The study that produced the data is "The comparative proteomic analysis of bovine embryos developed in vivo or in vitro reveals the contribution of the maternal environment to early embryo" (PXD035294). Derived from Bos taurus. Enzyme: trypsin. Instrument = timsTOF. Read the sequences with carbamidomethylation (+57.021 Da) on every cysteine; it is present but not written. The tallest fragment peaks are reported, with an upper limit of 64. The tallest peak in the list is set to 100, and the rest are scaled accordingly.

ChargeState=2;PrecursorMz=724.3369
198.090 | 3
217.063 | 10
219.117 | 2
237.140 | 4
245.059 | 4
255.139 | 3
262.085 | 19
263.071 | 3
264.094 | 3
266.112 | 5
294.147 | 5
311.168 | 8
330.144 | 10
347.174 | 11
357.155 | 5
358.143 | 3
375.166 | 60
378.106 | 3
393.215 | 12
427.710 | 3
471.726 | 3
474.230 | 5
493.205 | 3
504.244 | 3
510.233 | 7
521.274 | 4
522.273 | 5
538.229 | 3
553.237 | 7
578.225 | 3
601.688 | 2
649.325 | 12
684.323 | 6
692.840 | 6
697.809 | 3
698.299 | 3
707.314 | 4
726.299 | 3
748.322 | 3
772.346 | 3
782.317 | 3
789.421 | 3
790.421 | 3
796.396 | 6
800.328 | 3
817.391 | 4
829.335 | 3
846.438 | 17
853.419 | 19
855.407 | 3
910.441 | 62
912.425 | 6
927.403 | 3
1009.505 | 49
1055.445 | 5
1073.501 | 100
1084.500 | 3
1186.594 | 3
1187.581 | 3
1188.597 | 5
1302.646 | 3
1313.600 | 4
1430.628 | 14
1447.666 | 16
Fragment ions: y3 +M[Oxidation]VK = 393.22, y4 +Q = 521.27, y5 +Q = 649.33, y6 +F = 796.40, y7 +G = 853.42, y8 +G = 910.44, y9 +Y = 1073.50, y10 +I = 1186.59, b2 +M[Oxidation]N = 262.09, b3 +I = 375.17, b4 +Y = 538.23, b8 = 927.40, b9 +Q = 1055.45, y4-NH3 = 504.24, y7-CH4SO = 789.42, y8-CH4SO = 846.44, y9-CH4SO = 1009.51, b2-NH3 = 245.06, b3-CH4SO = 311.17, b3-H2O = 357.16, b3-NH3 = 358.14, b4-CH4SO = 474.23, b5-NH3 = 578.23, b7-NH3 = 782.32, a3 = 347.17, a4 = 510.23, precursor = 1447.67, y7-CH4SO iso1 = 790.42
Peptide: M[Oxidation]NIYGGFQQM[Oxidation]VK - almost certain, 99%
Modified residues: oxidation on M1 and oxidation on M10 | Molecular formula: C63H98N16O19S2 | Precursor mass error: -3.0 ppm | Cleavages seen: 8 of 11 | Source protein: Mitochondrial adenyl nucleotide antiporter SLC25A24 (SLC25A24, A5PJZ1) | Residues: 232-243 | Observed mass: 1446.659 Da | Stretches of unproven order: M1-N2, M10-K12